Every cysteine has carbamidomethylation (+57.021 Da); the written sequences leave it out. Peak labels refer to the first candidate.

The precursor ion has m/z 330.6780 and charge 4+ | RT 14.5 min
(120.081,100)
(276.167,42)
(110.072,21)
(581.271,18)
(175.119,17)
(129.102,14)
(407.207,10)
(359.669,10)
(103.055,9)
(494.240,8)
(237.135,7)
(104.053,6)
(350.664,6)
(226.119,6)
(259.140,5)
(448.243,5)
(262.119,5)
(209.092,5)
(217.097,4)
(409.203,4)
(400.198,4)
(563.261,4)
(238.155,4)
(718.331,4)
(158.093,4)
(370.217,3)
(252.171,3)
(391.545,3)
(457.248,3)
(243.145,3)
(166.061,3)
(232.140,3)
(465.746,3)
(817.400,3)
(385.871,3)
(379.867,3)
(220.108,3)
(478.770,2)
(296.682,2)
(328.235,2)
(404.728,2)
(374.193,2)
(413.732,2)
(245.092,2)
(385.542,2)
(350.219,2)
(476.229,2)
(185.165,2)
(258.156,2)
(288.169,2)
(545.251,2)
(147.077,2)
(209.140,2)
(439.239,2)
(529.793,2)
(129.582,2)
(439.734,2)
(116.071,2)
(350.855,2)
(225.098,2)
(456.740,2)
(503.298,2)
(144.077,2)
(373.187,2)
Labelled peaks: F immonium = 120.081; y2 = 276.167; H immonium = 110.072; y5 = 581.271; y1 = 175.119; y3 = 407.207; y6^2 = 359.669; y4 = 494.240; int(VH) = 237.135; M immonium = 104.053; y6-H2O^2 = 350.664; y2-NH3 = 259.140; b8-H2O^2 = 448.243; b2 = 262.119; y7^2 = 409.203; y7-H2O^2 = 400.198; y5-H2O = 563.261; y6 = 718.331; y1-NH3 = 158.093; b6^2 = 370.217; y10^3 = 391.545; b8^2 = 457.248; b4-H2O^2 = 243.145; y8^2 = 465.746; y7 = 817.400; b7-H2O^2 = 404.728; b7^2 = 413.732; b2-NH3 = 245.092; int(IVH) = 350.219; y4-H2O = 476.229; y2-H2O = 258.156; int(VH-CO) = 209.140; y9^2 = 529.793; y2-H2O^2 = 129.582; int(HS) = 225.098; y8-H2O^2 = 456.740; b4 = 503.298; b3-NH3 = 373.187
Suggested sequence: FNKIVHSSMTR
Probability correct: 99%
Lower-ranked matches: none
Chemical formula: C57H94N18O16S
Monoisotopic mass: 1318.6816 Da
Protein match: Serine/threonine-protein phosphatase PGAM5, mitochondrial (PGAM5, Q96HS1)
Species: Homo sapiens

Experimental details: In terms of species, the sample is from Homo sapiens. The sample: strain: HEK293T; material: cells; treatment: MAGED2 R446C bait; genotype: MAGED2 R446C. The digestion used trypsin. Which fragmentation method? HCD.